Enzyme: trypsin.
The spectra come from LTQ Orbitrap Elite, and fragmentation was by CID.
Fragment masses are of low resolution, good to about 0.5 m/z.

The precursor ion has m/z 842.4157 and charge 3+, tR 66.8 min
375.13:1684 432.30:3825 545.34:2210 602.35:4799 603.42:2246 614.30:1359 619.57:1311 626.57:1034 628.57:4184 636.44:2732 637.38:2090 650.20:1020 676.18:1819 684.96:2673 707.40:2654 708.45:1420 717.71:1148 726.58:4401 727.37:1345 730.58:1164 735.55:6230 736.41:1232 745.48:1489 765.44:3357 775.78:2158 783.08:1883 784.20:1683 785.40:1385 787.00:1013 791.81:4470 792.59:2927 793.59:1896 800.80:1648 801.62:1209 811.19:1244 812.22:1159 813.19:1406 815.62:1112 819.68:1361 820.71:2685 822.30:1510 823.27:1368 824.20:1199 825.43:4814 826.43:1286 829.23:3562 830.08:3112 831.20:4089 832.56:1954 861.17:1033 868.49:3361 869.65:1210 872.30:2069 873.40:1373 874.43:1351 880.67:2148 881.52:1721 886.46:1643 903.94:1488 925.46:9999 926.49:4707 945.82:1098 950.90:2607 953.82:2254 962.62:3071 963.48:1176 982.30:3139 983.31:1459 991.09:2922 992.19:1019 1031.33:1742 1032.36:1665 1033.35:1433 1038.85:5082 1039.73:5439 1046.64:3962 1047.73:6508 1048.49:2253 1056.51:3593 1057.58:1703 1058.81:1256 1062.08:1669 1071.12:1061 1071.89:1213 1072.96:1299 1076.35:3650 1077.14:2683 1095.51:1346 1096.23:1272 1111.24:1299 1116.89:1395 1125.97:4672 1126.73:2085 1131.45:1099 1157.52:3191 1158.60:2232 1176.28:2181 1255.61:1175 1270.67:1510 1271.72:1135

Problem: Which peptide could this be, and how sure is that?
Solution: ASVQGEDGRNQILTMGCYGIGVTR
Confidence: 0.99
Other contenders: none close

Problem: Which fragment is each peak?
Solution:
- y4, 432.30
- y5, 545.34
- y6, 602.35
- y7, 765.44
- y8, 868.49
- y9, 925.46
- y10, 1056.51
- y11, 1157.52
- y12, 1270.67
- b12, 1255.61
- b12^2+, 628.57
- b13^2+, 684.96
- b14^2+, 735.55
- b16^2+, 829.23
- b18^2+, 962.62
- b19^2+, 991.09
- b20^2+, 1047.73
- b21^2+, 1076.35
- b23^2+, 1176.28
- y6 M+1, 603.42
- y8 M+1, 869.65
- y9 M+1, 926.49
- y10 M+1, 1057.58
- y11 M+1, 1158.60
- y12 M+1, 1271.72